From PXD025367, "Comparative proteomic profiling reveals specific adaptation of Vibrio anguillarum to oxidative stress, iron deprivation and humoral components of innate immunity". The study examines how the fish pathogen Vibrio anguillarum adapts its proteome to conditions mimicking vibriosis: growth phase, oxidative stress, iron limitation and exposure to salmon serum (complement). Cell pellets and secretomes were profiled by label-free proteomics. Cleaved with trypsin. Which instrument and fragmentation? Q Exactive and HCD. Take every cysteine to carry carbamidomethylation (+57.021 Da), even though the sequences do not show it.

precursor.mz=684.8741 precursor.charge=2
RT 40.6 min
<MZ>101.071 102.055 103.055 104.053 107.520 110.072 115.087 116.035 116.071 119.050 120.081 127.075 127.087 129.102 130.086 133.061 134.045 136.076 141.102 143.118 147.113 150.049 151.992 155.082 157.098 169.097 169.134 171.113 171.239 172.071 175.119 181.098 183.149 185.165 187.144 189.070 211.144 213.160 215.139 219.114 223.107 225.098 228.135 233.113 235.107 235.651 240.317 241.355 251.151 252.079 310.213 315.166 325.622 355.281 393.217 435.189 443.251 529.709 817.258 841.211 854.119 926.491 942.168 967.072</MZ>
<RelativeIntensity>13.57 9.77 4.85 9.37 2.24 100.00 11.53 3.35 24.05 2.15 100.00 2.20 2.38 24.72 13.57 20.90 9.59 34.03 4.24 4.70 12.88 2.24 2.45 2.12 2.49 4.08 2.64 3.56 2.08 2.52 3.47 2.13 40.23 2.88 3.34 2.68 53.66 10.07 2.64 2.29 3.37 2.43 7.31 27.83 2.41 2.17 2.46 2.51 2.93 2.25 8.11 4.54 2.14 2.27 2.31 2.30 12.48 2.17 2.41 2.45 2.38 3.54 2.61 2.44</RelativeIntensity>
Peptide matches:
1. IGSGLVQEAAPLVD (confidence 50%)
Peak labels: immonium Q at 101.07, immonium E at 102.06, y1-H2O at 116.04, y1 at 134.05, a2 at 143.12, b2 at 171.11, y2 at 233.11, b4 at 315.17, y4 at 443.25, b10 at 926.49